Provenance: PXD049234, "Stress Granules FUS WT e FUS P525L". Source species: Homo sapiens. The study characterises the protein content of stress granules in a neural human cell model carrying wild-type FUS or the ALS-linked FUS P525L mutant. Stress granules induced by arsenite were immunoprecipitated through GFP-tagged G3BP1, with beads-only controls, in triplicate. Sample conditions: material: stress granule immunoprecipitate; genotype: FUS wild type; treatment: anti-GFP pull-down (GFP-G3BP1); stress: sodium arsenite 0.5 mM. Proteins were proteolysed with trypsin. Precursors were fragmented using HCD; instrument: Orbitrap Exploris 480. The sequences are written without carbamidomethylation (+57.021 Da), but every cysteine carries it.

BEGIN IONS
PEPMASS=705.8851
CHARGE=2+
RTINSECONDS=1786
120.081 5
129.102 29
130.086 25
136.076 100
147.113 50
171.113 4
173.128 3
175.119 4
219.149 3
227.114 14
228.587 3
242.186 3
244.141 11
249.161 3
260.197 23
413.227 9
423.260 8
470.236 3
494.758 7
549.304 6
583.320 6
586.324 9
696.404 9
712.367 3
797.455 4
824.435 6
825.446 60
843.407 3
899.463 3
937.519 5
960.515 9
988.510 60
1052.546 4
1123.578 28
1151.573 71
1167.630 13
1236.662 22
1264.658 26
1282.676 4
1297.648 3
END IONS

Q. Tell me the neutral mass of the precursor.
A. The m/z less the proton mass (1.00728), all multiplied by 2, is 1409.756 Da.

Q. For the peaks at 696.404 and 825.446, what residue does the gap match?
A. A residue mass of 129.043, that of glutamate (E), matches the observed gap of 129.042.

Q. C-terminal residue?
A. It is lysine (K).

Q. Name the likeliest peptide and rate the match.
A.
- SRPELLEYYIK (confident)

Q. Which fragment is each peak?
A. 147.113 = y(1), 260.197 = y(2), 423.260 = y(3), 586.324 = y(4), 1167.630 = y(9), 244.141 = b(2), 470.236 = b(4), 583.320 = b(5), 696.404 = b(6), 825.446 = b(7), 413.227 = b(7)++, 988.510 = b(8), 494.758 = b(8)++, 1151.573 = b(9), 1264.658 = b(10), 129.102 = y(1)-H2O, 130.086 = y(1)-NH3, 242.186 = y(2)-H2O, 227.114 = b(2)-NH3, 797.455 = a(7), 960.515 = a(8), 1123.578 = a(9), 1236.662 = a(10), 136.076 = immonium Y

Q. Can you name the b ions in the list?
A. b2, b4, b5, b6, b7, b8, b9 and b10.

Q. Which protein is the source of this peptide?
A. E3 ubiquitin/ISG15 ligase TRIM25 (TRIM25, Q14258), residues 448 to 458.